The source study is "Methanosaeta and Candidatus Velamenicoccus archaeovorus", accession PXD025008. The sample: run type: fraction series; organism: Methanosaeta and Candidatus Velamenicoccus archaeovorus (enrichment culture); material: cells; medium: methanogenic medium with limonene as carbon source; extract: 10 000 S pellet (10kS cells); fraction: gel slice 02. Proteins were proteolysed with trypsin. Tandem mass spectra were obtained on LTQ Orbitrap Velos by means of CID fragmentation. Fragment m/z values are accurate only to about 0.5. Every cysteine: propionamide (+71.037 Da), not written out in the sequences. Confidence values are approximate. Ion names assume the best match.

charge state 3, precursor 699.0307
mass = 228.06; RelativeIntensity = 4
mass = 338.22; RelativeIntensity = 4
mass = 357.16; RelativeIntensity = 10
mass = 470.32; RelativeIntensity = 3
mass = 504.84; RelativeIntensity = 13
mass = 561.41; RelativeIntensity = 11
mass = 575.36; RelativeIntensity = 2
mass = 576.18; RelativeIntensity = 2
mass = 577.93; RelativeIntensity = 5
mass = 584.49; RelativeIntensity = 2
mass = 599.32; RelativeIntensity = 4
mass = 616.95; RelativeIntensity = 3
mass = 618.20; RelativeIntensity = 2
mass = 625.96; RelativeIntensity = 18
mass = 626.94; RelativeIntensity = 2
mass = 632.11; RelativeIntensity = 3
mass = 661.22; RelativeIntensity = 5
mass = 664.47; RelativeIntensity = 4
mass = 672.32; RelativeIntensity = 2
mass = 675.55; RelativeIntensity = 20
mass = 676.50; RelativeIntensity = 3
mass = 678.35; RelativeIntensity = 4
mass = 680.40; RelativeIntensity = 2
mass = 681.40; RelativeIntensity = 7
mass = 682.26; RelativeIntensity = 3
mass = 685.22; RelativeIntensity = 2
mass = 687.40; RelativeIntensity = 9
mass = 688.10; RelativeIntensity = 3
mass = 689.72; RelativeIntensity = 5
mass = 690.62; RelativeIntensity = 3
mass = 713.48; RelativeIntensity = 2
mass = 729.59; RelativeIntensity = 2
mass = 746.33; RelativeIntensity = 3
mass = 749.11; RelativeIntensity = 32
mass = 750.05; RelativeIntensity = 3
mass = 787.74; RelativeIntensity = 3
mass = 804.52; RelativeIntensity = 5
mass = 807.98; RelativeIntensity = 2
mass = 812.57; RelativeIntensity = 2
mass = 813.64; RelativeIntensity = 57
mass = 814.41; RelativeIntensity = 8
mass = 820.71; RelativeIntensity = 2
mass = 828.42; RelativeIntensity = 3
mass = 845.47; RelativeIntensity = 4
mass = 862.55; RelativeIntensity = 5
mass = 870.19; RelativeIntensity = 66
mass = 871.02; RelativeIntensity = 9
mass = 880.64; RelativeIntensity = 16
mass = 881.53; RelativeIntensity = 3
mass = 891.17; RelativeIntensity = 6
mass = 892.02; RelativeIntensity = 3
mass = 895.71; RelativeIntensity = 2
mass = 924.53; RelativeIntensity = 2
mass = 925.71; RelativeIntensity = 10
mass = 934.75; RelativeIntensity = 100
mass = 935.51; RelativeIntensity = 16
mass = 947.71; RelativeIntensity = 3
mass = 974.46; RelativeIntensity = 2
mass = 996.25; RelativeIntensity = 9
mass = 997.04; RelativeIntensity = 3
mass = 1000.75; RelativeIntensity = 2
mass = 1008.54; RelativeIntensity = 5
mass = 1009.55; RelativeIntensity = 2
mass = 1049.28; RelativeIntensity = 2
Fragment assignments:
713.48 → y6
1008.54 → y9
504.84 → y9++
561.41 → y10++
625.96 → y11++
675.55 → y12++
749.11 → y13++
813.64 → y14++
870.19 → y15++
934.75 → y16++
228.06 → b2
357.16 → b3
470.32 → b4
599.32 → b5
746.33 → b6
845.47 → b7
974.46 → b8
925.71 → y16-H2O++
828.42 → b7-NH3
1009.55 → y9 13C
ID: NLEIEFVEIPVVHGQTDR - 0.99
Modified residues: none
Elemental formula: C93H147N25O30
Error: -2.0 ppm
Measured neutral mass: 2094.070 Da
Stretches of unproven order: N1-L2, P10-V12, H13-R18